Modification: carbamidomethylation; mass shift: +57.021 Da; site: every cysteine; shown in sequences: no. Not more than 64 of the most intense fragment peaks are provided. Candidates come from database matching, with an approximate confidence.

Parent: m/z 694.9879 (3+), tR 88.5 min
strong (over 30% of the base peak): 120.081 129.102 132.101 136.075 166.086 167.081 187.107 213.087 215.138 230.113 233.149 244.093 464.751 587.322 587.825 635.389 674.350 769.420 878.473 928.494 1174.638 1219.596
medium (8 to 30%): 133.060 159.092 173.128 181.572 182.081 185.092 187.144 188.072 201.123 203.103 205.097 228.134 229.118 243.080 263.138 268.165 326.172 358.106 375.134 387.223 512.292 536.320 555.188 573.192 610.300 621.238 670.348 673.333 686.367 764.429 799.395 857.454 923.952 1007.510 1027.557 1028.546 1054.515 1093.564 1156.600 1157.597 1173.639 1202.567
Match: [-17.0265]-QMDQSYKPDENEVRTLF - firm, 99%
Modified residues: cyclisation to pyroglutamate on the N-terminus
Formula: C90H135N23O32S
Theoretical neutral mass: 2081.9364 Da
Error: +2.6 ppm
Intensity explained: 31%
Bond coverage: 12 of 16
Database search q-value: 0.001
Organism: Homo sapiens
Identified fragments: 120.081 imm F; 136.075 imm Y; 166.086 y1; 243.080 b2; 358.106 b3; 375.134 int. MDQ; 536.320 y4; 555.188 b5-H2O; 573.192 b5; 610.300 y10^2; 635.389 y5; 674.350 y11^2; 764.429 y6; 799.395 y13^2; 878.473 y7; 1007.510 y8; 1202.567 y10-NH3; 1219.596 y10

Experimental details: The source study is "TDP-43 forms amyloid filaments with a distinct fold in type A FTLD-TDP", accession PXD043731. Organism(s): Homo sapiens. Protease used: chymotrypsin. The instrument was Orbitrap Eclipse, and the fragmentation method was HCD.